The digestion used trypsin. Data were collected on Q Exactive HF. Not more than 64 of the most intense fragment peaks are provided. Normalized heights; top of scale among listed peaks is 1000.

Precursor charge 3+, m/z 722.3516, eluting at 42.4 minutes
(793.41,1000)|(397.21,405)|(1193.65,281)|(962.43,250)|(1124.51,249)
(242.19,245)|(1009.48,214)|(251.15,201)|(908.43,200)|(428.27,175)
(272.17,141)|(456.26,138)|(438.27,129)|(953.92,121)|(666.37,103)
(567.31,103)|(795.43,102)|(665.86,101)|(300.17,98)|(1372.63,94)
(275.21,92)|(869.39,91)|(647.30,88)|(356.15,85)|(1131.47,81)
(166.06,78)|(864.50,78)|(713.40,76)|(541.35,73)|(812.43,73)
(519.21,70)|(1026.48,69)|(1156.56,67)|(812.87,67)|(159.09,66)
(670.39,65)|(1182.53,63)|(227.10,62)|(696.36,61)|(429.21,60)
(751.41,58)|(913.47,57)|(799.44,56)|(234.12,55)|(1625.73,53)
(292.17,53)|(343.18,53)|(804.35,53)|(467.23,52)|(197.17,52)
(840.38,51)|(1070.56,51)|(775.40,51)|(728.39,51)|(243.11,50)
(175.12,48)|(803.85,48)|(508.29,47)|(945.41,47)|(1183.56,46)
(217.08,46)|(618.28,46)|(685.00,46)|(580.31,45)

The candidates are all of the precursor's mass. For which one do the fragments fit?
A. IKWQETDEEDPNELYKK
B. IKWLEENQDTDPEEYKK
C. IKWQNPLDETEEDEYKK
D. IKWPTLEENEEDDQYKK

Candidate B.

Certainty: high
What each peak is:
159.09  W immonium
217.08  int(DT)
227.10  int(PE)
242.19  b2
243.11  int(NQ)
272.17  int(WL-CO)
275.21  y2
292.17  int(YK)
300.17  int(WL)
356.15  int(PEE)
397.21  y6++
428.27  b3
429.21  int(WLE)
438.27  y3
519.21  int(PEEY)
541.35  b4
567.31  y4
647.30  int(PEEYK)
670.39  b5
696.36  y5
775.40  y6-H2O
793.41  y6
803.85  y13-H2O++
804.35  y13-H2O++ isotope
869.39  y14++
908.43  y7
913.47  b7
953.92  y15-NH3++
962.43  y15++
1009.48  y8
1026.48  y16++
1124.51  y9
1156.56  b9
1372.63  b11